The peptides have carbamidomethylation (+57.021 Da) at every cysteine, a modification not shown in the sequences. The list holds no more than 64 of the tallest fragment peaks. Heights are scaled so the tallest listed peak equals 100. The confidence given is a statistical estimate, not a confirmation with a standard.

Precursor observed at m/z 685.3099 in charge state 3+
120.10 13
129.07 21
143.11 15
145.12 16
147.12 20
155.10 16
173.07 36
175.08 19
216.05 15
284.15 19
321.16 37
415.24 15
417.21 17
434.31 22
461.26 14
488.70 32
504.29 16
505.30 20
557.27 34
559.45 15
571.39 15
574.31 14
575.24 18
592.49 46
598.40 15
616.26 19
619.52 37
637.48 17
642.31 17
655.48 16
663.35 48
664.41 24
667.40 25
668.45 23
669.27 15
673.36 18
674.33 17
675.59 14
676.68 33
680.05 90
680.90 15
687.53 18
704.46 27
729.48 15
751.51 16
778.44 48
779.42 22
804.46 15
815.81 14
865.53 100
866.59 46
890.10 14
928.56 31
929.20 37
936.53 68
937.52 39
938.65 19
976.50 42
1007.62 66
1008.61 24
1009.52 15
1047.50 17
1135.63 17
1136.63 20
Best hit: ATEDSAESQGAAASDASALSSK
Estimated probability: 99%
Modifications: none
Mass error: -0.2 ppm
Share of listed intensity explained: 57%
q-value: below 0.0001
From protein: Arginyl-tRNA synthetase (TGME49_270690, S8GIW4)
Residues the ladder does not order: A1-T2, E3-D4, S5-A6, S8-Q9
Peaks accounted for: 129.07 (y1-H2O+), 145.12 (a2+), 147.12 (y1+), 155.10 (b2-H2O+), 173.07 (b2+), 284.15 (b3-H2O+), 321.16 (y3+), 417.21 (b4+), 434.31 (y4+), 504.29 (b5+ or y11++), 505.30 (y5+), 557.27 (b6-H2O+), 574.31 (y6-H2O+), 575.24 (b6+), 592.49 (y6+), 663.35 (y7+), 664.41 (y7+ iso1), 687.53 (b15-H2O++), 704.46 (b7+), 778.44 (y8+), 779.42 (y8+ iso1), 865.53 (y9+), 866.59 (y9+ iso1), 936.53 (y10+), 937.52 (y10+ iso1), 976.50 (b10+), 1007.62 (y11+), 1008.61 (y11+ iso1), 1047.50 (b11+), 1135.63 (y13+)

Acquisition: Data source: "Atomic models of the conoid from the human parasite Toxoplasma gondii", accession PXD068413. The sample under study is from Toxoplasma gondii. Enzyme used for proteolysis: trypsin. Data were collected on Orbitrap Eclipse. Fragment m/z values are accurate only to about 0.5.